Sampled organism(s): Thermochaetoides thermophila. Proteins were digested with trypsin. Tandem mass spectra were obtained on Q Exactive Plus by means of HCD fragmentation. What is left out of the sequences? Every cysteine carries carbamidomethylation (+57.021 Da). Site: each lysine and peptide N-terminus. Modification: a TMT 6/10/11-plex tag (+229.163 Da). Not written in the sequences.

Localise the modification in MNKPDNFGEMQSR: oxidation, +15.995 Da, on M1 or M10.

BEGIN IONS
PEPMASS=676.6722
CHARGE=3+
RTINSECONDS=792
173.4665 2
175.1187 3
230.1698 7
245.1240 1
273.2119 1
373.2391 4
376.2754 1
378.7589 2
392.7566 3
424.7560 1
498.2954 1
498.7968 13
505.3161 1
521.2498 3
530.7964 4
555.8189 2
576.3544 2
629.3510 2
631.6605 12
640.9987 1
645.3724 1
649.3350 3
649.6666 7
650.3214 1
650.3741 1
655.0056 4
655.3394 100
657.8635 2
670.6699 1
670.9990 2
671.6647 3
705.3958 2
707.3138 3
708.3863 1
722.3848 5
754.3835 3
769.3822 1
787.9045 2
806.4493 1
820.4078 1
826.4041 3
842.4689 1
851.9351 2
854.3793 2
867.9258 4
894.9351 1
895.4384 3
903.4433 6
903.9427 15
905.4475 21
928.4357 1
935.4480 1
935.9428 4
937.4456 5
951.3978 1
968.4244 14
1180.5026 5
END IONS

On the basis of b5(2+) at 530.7964, y8 at 968.4244 and y10 at 1180.5026, the site that fits is M1, not M10. The position is M1, as in M[+15.9949]NKPDNFGEMQSR.

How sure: 99%
Assignments:
- 175.1187: y1
- 230.1698: intact tag
- 245.1240: y2-NH3
- 424.7560: b3(2+)
- 521.2498: y4
- 530.7964: b5(2+)
- 655.3394: p-CH4SO(3+)
- 670.6699: p-H2O(3+)
- 670.9990: p-NH3(3+)
- 707.3138: y6
- 754.3835: b9(2+)
- 769.3822: y11(2+)
- 826.4041: y12(2+)
- 854.3793: y7
- 951.3978: y8-NH3
- 968.4244: y8
- 1180.5026: y10